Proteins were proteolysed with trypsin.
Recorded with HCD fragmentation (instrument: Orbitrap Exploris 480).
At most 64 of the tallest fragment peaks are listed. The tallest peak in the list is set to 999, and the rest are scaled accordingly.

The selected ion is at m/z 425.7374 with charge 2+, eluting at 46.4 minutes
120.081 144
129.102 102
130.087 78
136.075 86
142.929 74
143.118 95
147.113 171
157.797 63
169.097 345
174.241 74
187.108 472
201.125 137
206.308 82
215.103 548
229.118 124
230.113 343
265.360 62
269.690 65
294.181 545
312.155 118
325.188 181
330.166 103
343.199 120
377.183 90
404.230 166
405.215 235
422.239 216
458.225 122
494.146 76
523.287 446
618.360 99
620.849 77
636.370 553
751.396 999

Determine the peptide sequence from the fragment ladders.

Converting the precursor at m/z 425.7374 (2+) to neutral mass gives 849.460 Da.

From the C-terminus, the y series, with water plus one proton (19.018) as its origin:
y1 147.113: +128.095 = K
y2 294.181: +147.068 = F
y3 422.239: +128.058 = Q
y4 523.287: +101.048 = T
y5 636.370: +113.083 = L/I
y6 751.396: +115.026 = D
How far from the last y ion to MH+? 99.07 = V

Match: VDLTQFK, calculated mass 849.460 Da. Note that the steps do not separate L from I.

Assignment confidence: 99%
Peak labels: 120.08 = immonium F, 129.10 = y1-H2O, 130.09 = y1-NH3, 147.11 = y1, 187.11 = a2, 201.13 = int. DL-CO, 215.10 = b2, 229.12 = int. DL, 230.11 = int. TQ, 294.18 = y2, 312.16 = int. DLT-H2O, 325.19 = int. LTQ-H2O, 330.17 = int. DLT, 343.20 = int. LTQ, 377.18 = int. TQF, 404.23 = y3-H2O, 405.22 = y3-NH3, 422.24 = y3, 458.23 = int. DLTQ, 523.29 = y4, 618.36 = y5-H2O, 636.37 = y5, 751.40 = y6